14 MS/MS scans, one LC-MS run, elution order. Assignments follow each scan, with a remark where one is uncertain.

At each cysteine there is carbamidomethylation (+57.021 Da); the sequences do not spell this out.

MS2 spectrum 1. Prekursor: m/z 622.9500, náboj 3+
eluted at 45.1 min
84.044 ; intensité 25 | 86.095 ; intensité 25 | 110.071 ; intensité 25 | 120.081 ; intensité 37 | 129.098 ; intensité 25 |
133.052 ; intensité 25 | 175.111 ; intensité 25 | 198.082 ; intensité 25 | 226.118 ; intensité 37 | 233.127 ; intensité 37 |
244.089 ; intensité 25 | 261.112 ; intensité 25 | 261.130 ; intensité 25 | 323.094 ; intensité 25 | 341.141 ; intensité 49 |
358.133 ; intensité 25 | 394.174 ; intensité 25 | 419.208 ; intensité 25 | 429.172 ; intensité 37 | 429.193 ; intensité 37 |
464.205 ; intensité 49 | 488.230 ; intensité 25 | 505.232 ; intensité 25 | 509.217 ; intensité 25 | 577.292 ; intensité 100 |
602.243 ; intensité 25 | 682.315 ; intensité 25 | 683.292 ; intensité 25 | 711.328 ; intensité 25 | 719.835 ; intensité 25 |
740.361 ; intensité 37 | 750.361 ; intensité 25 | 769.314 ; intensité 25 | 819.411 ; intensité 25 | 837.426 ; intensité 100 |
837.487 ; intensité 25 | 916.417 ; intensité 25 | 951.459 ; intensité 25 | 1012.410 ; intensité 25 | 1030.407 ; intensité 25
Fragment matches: 84.044 is immonium E-H2O | 86.095 is immonium L/I | 120.081 is immonium F | 683.292 is y5-H2O | 819.411 is b8-H2O | 837.426 is b8 | 916.417 is y7 | 951.459 is b9
Leading candidate: VSNPNDPLNSQDYFEK (about even)

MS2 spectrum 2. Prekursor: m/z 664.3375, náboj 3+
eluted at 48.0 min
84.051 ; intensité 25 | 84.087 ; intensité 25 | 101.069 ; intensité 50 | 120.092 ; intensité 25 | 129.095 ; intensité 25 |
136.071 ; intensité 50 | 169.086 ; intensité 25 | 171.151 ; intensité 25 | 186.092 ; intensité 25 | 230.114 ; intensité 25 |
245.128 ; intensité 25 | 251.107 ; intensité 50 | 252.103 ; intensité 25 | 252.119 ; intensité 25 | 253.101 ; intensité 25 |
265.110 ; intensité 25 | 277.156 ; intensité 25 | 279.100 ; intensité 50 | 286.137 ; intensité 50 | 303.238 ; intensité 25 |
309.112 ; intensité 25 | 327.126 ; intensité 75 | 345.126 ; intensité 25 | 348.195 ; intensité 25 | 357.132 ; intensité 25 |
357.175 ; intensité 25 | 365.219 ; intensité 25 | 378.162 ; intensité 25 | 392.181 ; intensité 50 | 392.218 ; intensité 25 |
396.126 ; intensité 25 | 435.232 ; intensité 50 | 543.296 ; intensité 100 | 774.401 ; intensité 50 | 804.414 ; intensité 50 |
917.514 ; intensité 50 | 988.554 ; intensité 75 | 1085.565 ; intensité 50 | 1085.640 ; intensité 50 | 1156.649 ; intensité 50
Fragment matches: 277.156 is y2-NH3 | 327.126 is b3-H2O | 348.195 is y3-NH3 | 365.219 is y3 | 392.181 is internal DYL | 543.296 is y11++ | 774.401 is y15++ | 804.414 is y8 | 1085.565 is y11
Leading candidate: ESQVDYLAPAIGTSHGAFK (about even)

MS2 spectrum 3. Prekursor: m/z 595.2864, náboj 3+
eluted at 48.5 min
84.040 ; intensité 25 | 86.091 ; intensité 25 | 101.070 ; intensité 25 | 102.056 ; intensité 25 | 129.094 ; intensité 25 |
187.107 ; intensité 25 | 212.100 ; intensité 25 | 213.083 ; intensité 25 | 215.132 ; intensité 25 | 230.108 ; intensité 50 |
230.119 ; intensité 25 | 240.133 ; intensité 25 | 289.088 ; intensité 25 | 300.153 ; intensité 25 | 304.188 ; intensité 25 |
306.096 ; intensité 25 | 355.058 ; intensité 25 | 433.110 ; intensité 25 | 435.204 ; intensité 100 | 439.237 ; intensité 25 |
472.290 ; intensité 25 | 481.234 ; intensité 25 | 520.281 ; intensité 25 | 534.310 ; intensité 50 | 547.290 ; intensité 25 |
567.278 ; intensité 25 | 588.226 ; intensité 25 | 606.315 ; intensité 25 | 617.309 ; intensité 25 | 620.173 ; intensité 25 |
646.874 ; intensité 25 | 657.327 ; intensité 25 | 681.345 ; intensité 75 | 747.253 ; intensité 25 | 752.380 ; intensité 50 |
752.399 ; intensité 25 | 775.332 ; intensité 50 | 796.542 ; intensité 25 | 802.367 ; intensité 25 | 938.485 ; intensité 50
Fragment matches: 102.056 is immonium E | 435.204 is y3 | 681.345 is y5 | 752.380 is y6 | 775.332 is b8 | 938.485 is y8
Leading candidate: ASAVEMEGASVAFVCQK (highly likely)

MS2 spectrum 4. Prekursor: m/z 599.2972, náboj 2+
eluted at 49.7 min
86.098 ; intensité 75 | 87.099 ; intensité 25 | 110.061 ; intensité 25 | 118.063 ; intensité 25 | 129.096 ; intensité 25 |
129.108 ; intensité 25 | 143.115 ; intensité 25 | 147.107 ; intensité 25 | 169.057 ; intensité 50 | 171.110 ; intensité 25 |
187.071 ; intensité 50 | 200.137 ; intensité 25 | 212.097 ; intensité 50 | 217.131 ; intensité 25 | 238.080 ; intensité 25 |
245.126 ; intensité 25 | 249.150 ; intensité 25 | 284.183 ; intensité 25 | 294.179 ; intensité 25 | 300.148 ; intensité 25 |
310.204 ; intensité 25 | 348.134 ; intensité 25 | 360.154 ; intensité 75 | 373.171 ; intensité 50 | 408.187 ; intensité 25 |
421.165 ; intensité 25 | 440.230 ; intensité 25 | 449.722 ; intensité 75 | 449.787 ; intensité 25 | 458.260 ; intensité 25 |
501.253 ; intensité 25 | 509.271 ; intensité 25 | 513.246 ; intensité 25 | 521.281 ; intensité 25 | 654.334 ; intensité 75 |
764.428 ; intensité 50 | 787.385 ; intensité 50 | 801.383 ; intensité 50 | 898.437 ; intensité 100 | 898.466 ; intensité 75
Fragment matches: 86.098 is immonium L/I | 187.071 is b2 | 449.722 is y8++ | 801.383 is y7 | 898.437 is y8
Leading candidate: EGIPFDASSFK (highly likely)

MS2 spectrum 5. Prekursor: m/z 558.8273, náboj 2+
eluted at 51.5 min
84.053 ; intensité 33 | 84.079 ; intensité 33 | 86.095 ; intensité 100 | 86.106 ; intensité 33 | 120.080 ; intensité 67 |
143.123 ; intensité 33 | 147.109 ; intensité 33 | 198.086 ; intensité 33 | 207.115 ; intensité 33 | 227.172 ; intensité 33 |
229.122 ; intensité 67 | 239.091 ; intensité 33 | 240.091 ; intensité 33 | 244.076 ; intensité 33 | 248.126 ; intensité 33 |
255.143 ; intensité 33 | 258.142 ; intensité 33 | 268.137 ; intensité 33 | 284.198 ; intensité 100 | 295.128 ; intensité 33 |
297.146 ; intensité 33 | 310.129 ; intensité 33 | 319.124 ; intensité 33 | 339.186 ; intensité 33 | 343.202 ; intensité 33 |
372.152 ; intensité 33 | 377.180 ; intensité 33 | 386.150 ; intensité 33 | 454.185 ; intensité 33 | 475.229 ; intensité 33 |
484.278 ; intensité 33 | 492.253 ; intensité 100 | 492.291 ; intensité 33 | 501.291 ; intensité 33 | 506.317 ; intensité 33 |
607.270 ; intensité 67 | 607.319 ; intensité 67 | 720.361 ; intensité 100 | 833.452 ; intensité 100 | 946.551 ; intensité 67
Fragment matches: 86.095 is immonium L/I | 255.143 is y2-NH3 | 284.198 is b3 | 475.229 is y4-NH3 | 492.253 is y4 | 720.361 is y6 | 833.452 is y7 | 946.551 is y8
Leading candidate: GIILIDGYPR (highly likely)

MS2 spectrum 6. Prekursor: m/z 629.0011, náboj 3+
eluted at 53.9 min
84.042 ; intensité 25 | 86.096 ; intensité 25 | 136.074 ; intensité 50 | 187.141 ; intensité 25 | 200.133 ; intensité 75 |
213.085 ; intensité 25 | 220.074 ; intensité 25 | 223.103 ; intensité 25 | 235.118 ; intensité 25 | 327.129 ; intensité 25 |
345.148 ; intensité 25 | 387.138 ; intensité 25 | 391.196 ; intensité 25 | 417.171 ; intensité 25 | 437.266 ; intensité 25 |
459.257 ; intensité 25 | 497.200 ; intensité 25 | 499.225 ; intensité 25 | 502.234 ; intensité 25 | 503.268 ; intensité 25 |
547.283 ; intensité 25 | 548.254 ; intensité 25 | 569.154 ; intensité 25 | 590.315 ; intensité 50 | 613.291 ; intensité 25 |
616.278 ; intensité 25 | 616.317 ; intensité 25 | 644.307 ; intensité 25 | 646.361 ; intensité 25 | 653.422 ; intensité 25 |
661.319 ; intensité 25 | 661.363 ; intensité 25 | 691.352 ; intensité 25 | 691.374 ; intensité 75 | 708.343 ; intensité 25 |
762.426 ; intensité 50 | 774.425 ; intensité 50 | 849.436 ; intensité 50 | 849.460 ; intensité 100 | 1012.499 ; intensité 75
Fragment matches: 86.096 is immonium L/I | 136.074 is immonium Y | 391.196 is b3 | 547.283 is b5 | 590.315 is y5 | 644.307 is b6-NH3 | 661.319 is b6 | 691.352 is y6 | 774.425 is b7 | 849.436 is y8 | 1012.499 is y9
Leading candidate: NIYVGNLVYSATSEQVK (almost certain)

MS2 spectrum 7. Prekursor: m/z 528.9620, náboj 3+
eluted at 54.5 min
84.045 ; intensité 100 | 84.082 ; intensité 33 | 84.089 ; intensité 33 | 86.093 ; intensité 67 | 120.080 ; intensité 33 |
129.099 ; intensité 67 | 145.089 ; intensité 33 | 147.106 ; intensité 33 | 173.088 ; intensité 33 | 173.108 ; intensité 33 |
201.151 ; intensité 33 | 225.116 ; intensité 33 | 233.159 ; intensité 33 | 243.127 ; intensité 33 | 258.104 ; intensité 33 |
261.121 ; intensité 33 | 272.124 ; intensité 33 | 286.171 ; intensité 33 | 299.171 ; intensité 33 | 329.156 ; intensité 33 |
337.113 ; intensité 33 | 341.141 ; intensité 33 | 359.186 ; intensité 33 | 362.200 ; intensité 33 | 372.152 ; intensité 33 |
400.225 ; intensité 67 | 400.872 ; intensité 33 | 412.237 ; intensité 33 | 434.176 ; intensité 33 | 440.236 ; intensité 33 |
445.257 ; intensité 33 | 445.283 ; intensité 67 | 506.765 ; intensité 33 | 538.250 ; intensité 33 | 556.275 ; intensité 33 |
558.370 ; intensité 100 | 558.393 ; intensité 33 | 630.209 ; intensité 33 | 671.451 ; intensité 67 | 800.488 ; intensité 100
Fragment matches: 84.045 is immonium E-H2O | 84.082 is immonium K-NH3 | 400.225 is b4 | 445.283 is y4 | 558.370 is y5 | 671.451 is y6 | 800.488 is y7
Leading candidate: TALNEQQEILNALK (highly likely)

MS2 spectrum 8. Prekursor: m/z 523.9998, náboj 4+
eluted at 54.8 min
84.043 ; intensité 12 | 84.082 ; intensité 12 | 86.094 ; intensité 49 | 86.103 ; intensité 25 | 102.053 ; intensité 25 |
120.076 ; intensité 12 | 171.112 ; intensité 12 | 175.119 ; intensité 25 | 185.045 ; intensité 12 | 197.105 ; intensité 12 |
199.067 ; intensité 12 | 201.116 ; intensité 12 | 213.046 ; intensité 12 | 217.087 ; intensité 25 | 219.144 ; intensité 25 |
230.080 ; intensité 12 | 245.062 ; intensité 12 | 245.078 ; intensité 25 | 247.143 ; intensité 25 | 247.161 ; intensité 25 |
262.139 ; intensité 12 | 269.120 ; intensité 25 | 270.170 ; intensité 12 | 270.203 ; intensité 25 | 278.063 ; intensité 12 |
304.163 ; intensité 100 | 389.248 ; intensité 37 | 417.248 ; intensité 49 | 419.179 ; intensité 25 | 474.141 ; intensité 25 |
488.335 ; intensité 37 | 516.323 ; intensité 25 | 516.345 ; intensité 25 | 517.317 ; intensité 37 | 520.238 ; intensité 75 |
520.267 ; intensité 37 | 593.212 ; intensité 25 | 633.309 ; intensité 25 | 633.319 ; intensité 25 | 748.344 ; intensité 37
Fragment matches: 84.043 is immonium E-H2O | 86.094 is immonium L/I | 102.053 is immonium E | 175.119 is y1 | 247.143 is b2 | 304.163 is b3 | 417.248 is b4 | 516.323 is b5 | 520.238 is y4 | 633.319 is y5 | 748.344 is y6
Leading candidate: FVGLVIDEDNQDDLTDER (highly likely)

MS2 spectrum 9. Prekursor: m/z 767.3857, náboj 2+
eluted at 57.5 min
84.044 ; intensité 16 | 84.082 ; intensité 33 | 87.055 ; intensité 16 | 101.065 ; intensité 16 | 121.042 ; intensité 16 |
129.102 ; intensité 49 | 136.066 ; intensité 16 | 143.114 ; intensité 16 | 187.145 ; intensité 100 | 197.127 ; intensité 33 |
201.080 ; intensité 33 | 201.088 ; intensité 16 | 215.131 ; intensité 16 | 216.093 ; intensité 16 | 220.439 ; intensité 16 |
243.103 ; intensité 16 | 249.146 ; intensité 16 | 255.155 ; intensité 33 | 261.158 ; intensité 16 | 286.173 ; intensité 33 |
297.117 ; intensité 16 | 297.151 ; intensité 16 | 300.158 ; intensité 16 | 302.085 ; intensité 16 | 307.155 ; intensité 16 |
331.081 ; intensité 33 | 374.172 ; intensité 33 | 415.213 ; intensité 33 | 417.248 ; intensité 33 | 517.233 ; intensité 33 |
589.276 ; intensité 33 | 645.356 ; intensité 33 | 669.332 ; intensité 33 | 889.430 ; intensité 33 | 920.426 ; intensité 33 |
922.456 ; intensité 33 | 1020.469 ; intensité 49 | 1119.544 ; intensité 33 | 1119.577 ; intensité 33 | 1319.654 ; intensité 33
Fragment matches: 84.044 is immonium E-H2O | 84.082 is immonium K-NH3 | 129.102 is y1-H2O | 187.145 is a2 | 197.127 is b2-H2O | 286.173 is b3 | 300.158 is internal AEV | 415.213 is b4 | 417.248 is y4 | 645.356 is y6 | 889.430 is y8 | 1020.469 is y9 | 1119.544 is y10
Leading candidate: TIAEVMEDIDAQAK (highly likely)

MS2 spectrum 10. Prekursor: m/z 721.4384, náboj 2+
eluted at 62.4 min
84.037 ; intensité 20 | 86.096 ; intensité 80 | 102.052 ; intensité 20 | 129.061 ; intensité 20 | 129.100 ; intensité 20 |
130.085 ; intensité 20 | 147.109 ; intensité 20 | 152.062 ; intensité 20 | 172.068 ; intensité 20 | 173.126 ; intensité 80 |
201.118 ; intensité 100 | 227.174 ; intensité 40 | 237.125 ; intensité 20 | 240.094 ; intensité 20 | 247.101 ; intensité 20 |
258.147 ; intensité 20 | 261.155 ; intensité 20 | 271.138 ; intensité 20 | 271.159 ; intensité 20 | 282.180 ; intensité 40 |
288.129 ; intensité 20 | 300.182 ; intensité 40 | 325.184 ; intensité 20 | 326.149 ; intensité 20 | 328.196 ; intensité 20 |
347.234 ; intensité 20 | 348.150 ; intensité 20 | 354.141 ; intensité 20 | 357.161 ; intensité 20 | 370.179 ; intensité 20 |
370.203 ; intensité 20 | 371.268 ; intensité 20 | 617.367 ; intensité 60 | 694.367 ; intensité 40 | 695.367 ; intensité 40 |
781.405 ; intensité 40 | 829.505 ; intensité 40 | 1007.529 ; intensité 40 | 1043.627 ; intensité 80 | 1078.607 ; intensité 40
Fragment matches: 86.096 is immonium L/I | 130.085 is y1-NH3 | 173.126 is a2 | 271.138 is internal VGN | 282.180 is b3-H2O | 347.234 is y3 | 617.367 is y6 | 829.505 is y8 | 1043.627 is y10 | 1078.607 is b11-NH3
Leading candidate: SLVVDVIVGNVVTK (highly likely)

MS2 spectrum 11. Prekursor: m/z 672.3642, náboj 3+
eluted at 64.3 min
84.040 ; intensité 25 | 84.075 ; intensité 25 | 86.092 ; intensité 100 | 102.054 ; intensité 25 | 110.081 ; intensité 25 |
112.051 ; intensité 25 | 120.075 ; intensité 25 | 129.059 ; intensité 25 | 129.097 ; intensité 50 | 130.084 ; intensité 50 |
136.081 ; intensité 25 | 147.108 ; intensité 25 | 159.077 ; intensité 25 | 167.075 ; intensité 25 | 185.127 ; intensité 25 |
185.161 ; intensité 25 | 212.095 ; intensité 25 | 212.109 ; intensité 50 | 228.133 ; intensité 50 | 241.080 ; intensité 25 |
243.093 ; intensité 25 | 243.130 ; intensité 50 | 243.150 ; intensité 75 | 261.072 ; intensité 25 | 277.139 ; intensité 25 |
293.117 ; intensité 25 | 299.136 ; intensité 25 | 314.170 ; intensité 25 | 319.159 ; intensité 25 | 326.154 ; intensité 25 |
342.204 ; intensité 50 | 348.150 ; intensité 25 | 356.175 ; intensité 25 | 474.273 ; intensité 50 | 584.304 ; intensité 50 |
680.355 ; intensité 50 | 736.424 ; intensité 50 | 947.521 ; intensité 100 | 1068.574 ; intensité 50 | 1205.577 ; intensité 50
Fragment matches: 102.054 is a1 | 243.130 is b2 | 314.170 is internal EAL | 342.204 is b3 | 474.273 is y8++ | 584.304 is b5 | 680.355 is b6-NH3 | 736.424 is y6 | 947.521 is y8 | 1068.574 is b9
Leading candidate: EIVQNILEEPNYEALLK (highly likely)

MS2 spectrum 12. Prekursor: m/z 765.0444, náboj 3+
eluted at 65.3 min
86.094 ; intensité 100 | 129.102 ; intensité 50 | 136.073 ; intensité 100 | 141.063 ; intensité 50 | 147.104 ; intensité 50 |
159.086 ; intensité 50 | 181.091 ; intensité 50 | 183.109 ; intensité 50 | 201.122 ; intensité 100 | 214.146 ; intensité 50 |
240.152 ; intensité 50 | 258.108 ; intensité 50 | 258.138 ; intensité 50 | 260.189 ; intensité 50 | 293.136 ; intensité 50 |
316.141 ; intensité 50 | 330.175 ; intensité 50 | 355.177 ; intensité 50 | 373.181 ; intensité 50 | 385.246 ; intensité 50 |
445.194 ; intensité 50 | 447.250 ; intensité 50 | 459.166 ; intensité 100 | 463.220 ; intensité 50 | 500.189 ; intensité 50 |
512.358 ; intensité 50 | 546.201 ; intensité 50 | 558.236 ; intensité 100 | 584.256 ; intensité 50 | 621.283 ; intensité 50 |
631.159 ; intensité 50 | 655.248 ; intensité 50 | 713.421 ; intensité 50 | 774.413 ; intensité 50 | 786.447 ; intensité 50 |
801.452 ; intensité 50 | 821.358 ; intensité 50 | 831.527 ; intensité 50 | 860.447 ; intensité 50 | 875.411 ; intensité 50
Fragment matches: 86.094 is immonium L/I | 129.102 is y1-H2O | 201.122 is a2 | 459.166 is b4 | 558.236 is b5 | 860.447 is y7
Leading candidate: DIDDVIITSCATESNNWVLK (about even)

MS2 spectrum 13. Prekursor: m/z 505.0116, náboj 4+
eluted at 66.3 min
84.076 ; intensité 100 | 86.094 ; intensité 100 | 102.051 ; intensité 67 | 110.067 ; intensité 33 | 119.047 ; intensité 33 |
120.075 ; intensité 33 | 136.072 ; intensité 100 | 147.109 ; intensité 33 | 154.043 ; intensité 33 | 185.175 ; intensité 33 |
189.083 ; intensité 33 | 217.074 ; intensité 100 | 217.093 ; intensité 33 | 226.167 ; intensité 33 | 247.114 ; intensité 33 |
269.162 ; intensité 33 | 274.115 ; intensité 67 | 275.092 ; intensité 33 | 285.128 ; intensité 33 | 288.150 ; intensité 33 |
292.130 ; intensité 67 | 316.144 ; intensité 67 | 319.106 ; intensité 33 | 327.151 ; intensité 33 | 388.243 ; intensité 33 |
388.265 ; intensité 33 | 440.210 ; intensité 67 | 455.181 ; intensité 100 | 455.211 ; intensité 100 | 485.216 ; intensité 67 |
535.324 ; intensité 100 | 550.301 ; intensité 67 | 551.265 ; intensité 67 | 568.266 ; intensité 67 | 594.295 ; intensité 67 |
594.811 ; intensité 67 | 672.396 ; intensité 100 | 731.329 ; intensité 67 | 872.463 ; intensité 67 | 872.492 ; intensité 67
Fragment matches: 86.094 is immonium L/I | 274.115 is b2-H2O | 292.130 is b2 | 485.216 is internal AEHF | 535.324 is y5 | 568.266 is b4 | 594.295 is y11++ | 672.396 is y6 | 731.329 is b5 | 872.463 is y8
Leading candidate: QYYIYVSEVAEHFAGLK (highly likely)

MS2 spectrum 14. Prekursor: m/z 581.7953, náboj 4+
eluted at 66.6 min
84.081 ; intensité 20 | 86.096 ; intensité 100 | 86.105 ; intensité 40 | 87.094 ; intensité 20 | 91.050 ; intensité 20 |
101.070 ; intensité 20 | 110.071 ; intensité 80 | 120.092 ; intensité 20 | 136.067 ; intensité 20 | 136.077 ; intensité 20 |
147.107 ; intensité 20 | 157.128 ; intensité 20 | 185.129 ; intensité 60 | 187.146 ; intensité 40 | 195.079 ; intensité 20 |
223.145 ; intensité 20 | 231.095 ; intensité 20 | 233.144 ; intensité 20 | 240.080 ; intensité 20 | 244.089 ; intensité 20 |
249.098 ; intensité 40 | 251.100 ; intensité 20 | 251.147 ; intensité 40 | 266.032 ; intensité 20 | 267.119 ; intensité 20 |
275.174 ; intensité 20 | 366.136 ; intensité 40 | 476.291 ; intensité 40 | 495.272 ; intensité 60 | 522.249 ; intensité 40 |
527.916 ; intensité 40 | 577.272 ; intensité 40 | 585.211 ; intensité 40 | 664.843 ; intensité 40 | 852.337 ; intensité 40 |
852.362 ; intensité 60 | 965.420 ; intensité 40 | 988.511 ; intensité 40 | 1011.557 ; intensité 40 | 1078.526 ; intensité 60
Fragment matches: 86.096 is immonium L/I | 101.070 is immonium Q | 110.071 is immonium H | 495.272 is internal MHIL | 577.272 is y4 | 852.337 is y6 | 965.420 is y7
Leading candidate: IQEMHILMIHILCDCIER (about even)

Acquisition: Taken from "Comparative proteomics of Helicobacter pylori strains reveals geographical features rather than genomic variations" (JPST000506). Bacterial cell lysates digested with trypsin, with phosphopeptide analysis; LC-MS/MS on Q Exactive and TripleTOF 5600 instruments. The sample: organism: Helicobacter pylori. Digestion enzyme: trypsin.